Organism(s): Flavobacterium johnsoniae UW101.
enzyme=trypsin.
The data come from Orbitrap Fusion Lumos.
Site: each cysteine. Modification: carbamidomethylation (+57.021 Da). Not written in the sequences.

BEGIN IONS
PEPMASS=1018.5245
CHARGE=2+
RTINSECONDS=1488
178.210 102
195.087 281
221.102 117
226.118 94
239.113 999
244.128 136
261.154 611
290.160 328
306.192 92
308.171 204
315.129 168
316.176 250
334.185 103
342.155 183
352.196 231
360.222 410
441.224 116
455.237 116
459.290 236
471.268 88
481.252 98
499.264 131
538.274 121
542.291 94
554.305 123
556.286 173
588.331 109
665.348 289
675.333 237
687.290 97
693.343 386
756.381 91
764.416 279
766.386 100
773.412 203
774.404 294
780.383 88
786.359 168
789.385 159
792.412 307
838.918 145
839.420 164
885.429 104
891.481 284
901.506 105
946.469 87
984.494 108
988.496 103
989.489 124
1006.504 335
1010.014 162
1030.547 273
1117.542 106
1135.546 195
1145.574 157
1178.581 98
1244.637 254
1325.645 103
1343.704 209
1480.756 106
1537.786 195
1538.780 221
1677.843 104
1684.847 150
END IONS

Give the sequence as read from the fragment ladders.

Precursor m/z 1018.5245, charge 2+, neutral mass 2035.034 Da.

y series, read from the C-terminus, starting from water plus a proton (19.018):
y2 261.154: +242.136 = possibly E + L/I, or K + N
y3 360.222: +99.068 = V
y4 459.290: +99.068 = V
y5 588.331: +129.041 = E
y7 773.412: +185.081 = possibly A + N, or G + Q
y8 901.506: +128.094 = K
y9 1030.547: +129.041 = E
y10 1145.574: +115.027 = D
y11 1244.637: +99.063 = V
y12 1343.704: +99.067 = V
y13 1480.756: +137.052 = H
y14 1537.786: +57.030 = G
y15 1684.847: +147.061 = F
Spacing between the final y ion and MH+: 351.19 = unidentified residues

Reading the b ions from the N-terminus, with a proton (1.007) as the start:
b2 239.113: +238.106 = possibly H + T
b3 352.196: +113.083 = L/I
b4 499.264: +147.068 = F
b5 556.286: +57.022 = G
b6 693.343: +137.057 = H
b7 792.412: +99.069 = V
b8 891.481: +99.069 = V
b9 1006.504: +115.023 = D
b10 1135.546: +129.042 = E

The steps fix [gap 238.106]LFGHVVDEK[gap 185.081]EVV[gap 242.136], where a mass stands for residues that they leave open. Each L may be isoleucine.

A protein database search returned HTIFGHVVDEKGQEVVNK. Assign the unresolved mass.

238.106: HT, 238.107 by calculation
185.081: GQ, 185.080 by calculation
242.136: NK, 242.138 by calculation
The whole peptide comes to 2035.049 Da, against 2035.034 measured.

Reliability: 99%
Marked peaks:
195.087 → int. GH
221.102 → b2-H2O
239.113 → b2
244.128 → y2-NH3
261.154 → y2
315.129 → int. GQE
334.185 → b3-H2O
342.155 → int. FGH
352.196 → b3
360.222 → y3
441.224 → int. FGHV
455.237 → int. IFGH
459.290 → y4
471.268 → a4
481.252 → b4-H2O
499.264 → b4
538.274 → b5-H2O
556.286 → b5
588.331 → y5
665.348 → a6
675.333 → b6-H2O
693.343 → b6
756.381 → y7-NH3
764.416 → a7
773.412 → y7
774.404 → b7-H2O
780.383 → b14-H2O++
789.385 → b14++
792.412 → b7
838.918 → b15++
839.420 → b15++ 13C
891.481 → b8
901.506 → y8
988.496 → b9-H2O
1006.504 → b9
1010.014 → prec-NH3++
1030.547 → y9
1117.542 → b10-H2O
1135.546 → b10
1145.574 → y10
1244.637 → y11
1343.704 → y12
1480.756 → y13
1537.786 → y14
1538.780 → y14 13C
1684.847 → y15